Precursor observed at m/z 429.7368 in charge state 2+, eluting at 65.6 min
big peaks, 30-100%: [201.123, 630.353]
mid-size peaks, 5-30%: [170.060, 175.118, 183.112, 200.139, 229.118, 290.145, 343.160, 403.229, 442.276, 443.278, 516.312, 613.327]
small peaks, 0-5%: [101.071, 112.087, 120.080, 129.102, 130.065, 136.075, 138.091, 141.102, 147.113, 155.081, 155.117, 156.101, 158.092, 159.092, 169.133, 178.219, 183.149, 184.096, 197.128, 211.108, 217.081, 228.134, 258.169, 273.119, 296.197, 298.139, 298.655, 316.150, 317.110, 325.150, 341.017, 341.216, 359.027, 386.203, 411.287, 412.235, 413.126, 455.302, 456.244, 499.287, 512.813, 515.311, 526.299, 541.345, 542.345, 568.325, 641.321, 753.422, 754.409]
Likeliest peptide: DLNLLDR
How sure: 0.99
Modifications: none | Molecular formula: C36H63N11O13 | Theoretical neutral mass: 857.4607 Da | Intensity explained: 75% | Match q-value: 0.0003 | From protein: Lanosterol 14-alpha demethylase (CYP51A1, Q16850) | Residues: 365-371 | Observed mass: 857.459 Da | Residues the ladder does not order: D1-L2
Peak annotations: 112.087 [R-NH3 immonium] | 158.092 [y1-NH3+] | 175.118 [y1+] | 200.139 [int LN-CO] | 201.123 [a2+] | 211.108 [b2-H2O+] | 228.134 [int LN] | 229.118 [b2+] | 273.119 [y2-NH3+] | 290.145 [y2+] | 325.150 [b3-H2O+] | 341.216 [int LNL] | 343.160 [b3+] | 386.203 [y3-NH3+] | 403.229 [y3+] | 456.244 [b4+] | 499.287 [y4-NH3+] | 516.312 [y4+] | 613.327 [y5-NH3+] | 630.353 [y5+]

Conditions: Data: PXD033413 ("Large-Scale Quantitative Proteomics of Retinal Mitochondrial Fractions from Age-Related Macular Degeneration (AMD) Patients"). Sample source (organism): Homo sapiens. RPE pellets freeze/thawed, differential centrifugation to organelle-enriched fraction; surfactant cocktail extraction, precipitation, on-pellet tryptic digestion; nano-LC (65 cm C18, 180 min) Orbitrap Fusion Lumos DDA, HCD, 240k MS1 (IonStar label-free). The sample: material: retinal pigment epithelium, organelle-enriched fraction; clinical group: early AMD (Minnesota Grading System stage 2). The protease used was trypsin. The measurements were made on Orbitrap Fusion Lumos.